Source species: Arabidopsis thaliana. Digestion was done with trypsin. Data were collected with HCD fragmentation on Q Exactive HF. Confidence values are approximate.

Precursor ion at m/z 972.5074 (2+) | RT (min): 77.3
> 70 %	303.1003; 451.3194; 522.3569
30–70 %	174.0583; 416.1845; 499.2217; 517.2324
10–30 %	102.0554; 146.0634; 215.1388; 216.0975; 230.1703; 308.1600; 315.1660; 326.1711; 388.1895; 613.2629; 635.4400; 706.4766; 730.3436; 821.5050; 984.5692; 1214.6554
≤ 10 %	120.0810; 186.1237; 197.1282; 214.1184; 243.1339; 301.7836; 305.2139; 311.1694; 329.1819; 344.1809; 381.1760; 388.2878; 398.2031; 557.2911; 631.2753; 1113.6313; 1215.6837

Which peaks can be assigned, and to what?
451.3194 y1 +K(+304.21), 522.3569 y2 +A, 635.4400 y3 +I, 706.4766 y4 +A, 821.5050 y5 +D, 984.5692 y6 +Y, 1214.6554 y8 +TE, 174.0583 b1 +(+42.01)-M, 303.1003 b2 +E, 416.1845 b3 +I, 517.2324 b4 +T, 631.2753 b5 +N, 730.3436 b6 +V, 499.2217 b4-H2O, 613.2629 b5-H2O, 146.0634 a1, 388.1895 a3, 186.1237 int(NV-CO), 197.1282 int(IT-H2O), 214.1184 int(NV), 215.1388 int(IT), 216.0975 int(TN), 243.1339 int(EI), 311.1694 int(ITN-H2O), 315.1660 int(TNV), 326.1711 int(EIT-H2O), 329.1819 int(ITN), 344.1809 int(EIT), 102.0554 imm(E), 305.2139 cleaved tag

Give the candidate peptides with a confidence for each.
- (+42.01)-MEITNVTEYDAIAK(+304.21) (confidence 90%)

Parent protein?
Glycolate oxidase 1 (GLO1, Q9LRR9), residues 1 to 14; it is shared, with other genes numbering 6.

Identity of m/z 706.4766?
m/z 706.4766 is due to y4, that is, the last 4 residues (AIAK), charge 1+.